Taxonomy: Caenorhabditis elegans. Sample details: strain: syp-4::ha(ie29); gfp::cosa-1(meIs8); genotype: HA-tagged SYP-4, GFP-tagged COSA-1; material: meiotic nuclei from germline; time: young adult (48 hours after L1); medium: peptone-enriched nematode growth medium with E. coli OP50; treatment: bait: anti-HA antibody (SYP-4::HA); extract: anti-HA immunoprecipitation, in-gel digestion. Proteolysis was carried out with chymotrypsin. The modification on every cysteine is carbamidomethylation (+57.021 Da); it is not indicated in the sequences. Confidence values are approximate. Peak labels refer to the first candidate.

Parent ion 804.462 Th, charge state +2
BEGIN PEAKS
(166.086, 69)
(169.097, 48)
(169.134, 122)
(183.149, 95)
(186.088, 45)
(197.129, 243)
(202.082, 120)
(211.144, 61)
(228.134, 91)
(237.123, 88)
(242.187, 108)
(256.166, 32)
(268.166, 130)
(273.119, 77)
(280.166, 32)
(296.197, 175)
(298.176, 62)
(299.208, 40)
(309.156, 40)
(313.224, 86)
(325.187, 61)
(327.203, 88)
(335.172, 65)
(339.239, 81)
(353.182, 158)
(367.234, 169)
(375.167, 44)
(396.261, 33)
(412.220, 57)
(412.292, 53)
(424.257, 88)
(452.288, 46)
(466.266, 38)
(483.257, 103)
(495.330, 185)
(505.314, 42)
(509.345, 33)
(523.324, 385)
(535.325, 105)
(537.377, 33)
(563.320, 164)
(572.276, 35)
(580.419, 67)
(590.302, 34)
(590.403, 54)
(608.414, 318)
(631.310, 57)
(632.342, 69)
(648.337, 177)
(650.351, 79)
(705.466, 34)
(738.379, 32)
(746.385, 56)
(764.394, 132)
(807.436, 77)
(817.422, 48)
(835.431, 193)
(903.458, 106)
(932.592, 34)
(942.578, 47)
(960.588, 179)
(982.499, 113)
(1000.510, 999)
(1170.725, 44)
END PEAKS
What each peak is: 166.086 = y1 +F; 237.123 = y2 +A; 648.337 = y6; 903.458 = y9 +PGT; 1000.510 = y10 +P; 242.187 = b2 +LK; 313.224 = b3 +A; 509.345 = b5 +PV; 608.414 = b6 +V; 705.466 = b7 +P; 960.588 = b10 +PGT; 1170.725 = b12 +PI; 631.310 = y6-NH3; 982.499 = y10-H2O; 296.197 = b3-NH3; 590.403 = b6-H2O; 942.578 = b10-H2O; 580.419 = a6; 932.592 = a10; 268.166 = APV internal; 273.119 = SNA internal; 280.166 = PIS-H2O internal; 298.176 = PIS internal; 353.182 = PPGT internal; 367.234 = APVV internal; 396.261 = KAPV internal; 412.220 = PISN internal; 466.266 = PGTPI internal; 483.257 = PISNA internal; 563.320 = PPGTPI internal
Putative peptide: LKAPVVPPGTPISNAF (near certain)
Modified residues: none
Elemental formula: C76H122N18O20
Calculated mass: 1606.9083 Da
Share of listed intensity explained: 56%
Bonds covered: 9 of 15
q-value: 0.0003
From protein: Inositol-3-phosphate synthase (inos-1, G5ED01)
Observed mass: 1606.909 Da
Order not fixed by the main ion series: L1-K2, P4-V5, P8-T10, P11-I12, S13-N14